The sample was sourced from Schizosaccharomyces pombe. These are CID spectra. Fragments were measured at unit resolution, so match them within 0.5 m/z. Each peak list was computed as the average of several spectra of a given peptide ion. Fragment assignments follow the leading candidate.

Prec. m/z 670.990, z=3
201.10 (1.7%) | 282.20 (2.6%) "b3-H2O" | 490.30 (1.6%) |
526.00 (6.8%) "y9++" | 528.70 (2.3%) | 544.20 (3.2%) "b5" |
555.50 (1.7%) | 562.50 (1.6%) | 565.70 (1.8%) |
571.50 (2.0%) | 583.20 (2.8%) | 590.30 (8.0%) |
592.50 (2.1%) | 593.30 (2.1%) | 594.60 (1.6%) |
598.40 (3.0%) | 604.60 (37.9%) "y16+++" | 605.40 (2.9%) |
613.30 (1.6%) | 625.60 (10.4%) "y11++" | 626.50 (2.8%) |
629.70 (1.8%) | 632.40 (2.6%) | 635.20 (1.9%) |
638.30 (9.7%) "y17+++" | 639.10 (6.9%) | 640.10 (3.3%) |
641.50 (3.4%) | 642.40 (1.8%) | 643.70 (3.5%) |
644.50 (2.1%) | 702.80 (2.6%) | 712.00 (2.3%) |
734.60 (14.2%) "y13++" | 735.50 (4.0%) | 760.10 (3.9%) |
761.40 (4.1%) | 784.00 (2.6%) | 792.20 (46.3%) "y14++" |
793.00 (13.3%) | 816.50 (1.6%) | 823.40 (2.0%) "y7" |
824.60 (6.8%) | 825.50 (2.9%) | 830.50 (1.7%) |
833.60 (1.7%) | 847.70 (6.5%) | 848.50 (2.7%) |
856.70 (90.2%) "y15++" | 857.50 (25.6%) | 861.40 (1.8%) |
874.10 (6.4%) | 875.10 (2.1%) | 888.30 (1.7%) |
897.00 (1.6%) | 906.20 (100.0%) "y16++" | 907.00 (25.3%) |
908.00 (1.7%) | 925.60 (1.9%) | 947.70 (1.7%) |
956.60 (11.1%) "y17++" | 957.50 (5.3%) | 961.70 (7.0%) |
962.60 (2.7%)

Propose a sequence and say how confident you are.
VTVEDM[Oxidation]AAQARAFNESQK
Probability: 99%

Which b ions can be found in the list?
b5.

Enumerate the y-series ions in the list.
y7, y9, y11, y13, y14, y15, y16 and y17.

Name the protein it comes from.
Nascent polypeptide-associated complex subunit alpha (egd2, P87147), residues 76 to 93.

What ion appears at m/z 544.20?
The m/z 544.20 peak is b5, meaning the first 5 residues (VTVED), charge 1+.